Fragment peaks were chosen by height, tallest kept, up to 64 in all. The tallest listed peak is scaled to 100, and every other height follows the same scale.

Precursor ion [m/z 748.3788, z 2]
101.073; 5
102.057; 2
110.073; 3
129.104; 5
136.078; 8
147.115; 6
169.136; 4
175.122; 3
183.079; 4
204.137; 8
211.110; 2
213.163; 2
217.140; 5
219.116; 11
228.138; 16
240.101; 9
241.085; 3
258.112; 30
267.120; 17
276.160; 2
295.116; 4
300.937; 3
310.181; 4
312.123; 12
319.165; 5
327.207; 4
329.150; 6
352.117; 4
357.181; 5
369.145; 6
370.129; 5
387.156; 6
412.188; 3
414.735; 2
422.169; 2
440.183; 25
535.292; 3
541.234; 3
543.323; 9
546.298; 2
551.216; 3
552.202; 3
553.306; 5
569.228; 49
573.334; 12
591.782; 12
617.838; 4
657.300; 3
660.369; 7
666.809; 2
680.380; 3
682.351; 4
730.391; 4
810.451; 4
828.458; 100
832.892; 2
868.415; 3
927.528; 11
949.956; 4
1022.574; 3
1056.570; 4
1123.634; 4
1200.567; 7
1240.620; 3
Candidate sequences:
  [Gln->pyro-Glu]-QAEQEVPASPTVEK 0.99
Elemental formula: C64H102N16O25; Backbone bonds with an ion: 9 of 13; Protein's organism: Brochothrix thermosphacta
Identified fragments:
y8: 828.458
b5: 569.228
internal EQ: 258.112
b4: 440.183
y5: 573.334
b3: 312.123
y9: 927.528
internal EQ-H2O: 240.101
y6: 660.369
internal AEQ: 329.150
internal EQE: 387.156
y1: 147.115
internal EQE-H2O: 369.145
internal QEV: 357.181
imm. Q: 101.073
internal PASPTV: 553.306
y1-H2O: 129.104
y10: 1056.570
b2: 183.079
y8-H2O: 810.451
a4: 412.188
b5-NH3: 552.202
b5-H2O: 551.216
a5: 541.234
y8++: 414.735
b4-H2O: 422.169
imm. E: 102.057
y2: 276.160
Likely co-fragmented peptide: LMQTTQLHPGELK [z=2] - y5 543.323, y6 680.380, y9 1022.574, y10 1123.634

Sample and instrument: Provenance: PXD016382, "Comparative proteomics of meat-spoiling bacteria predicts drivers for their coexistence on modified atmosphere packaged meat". Digestion protease: trypsin. Precursors were fragmented using HCD; instrument: Q Exactive HF-X.